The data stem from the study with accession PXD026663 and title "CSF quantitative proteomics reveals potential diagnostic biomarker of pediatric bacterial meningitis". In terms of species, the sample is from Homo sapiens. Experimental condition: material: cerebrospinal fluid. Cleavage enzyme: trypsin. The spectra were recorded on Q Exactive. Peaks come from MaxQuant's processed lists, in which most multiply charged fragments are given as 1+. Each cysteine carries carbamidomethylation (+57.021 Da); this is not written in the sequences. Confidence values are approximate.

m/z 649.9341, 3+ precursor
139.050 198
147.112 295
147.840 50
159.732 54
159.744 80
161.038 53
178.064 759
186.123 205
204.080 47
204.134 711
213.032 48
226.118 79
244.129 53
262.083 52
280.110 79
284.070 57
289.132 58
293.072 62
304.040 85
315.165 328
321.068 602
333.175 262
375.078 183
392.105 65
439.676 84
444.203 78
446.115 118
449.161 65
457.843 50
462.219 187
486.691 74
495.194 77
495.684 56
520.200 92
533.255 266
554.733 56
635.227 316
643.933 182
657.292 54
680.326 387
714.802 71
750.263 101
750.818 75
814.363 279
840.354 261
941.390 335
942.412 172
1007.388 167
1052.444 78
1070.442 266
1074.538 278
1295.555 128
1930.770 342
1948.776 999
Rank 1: CCKADDKETCFAEEGK, probability 0.99
Mods: only the fixed ones | Share of listed intensity explained: 61% | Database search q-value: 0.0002 | From protein: Albumin (ALB, P02768) | Species: Homo sapiens | Observed mass: 1946.780 Da | Residues whose order the peaks leave open: none
Labelled peaks:
* 147.112 = y1
* 204.134 = y2
* 333.175 = y3
* 462.219 = y4
* 533.255 = y5
* 680.326 = y6
* 840.354 = y7
* 941.390 = y8
* 1070.442 = y9
* 657.292 = y11^2+
* 714.802 = y12^2+
* 814.363 = y14^2+
* 321.068 = b2
* 449.161 = b3
* 520.200 = b4
* 635.227 = b5
* 750.263 = b6
* 439.676 = b7^2+
* 1007.388 = b8
* 186.123 = y2-H2O
* 315.165 = y3-H2O
* 444.203 = y4-H2O
* 1052.444 = y9-H2O
* 1295.555 = y11-H2O
* 495.194 = b8-H2O^2+
* 495.684 = b8-NH3^2+
* 293.072 = a2
* 643.933 = precursor-H2O^3+
* 244.129 = DK internal
* 262.083 = TC internal
* 289.132 = CK internal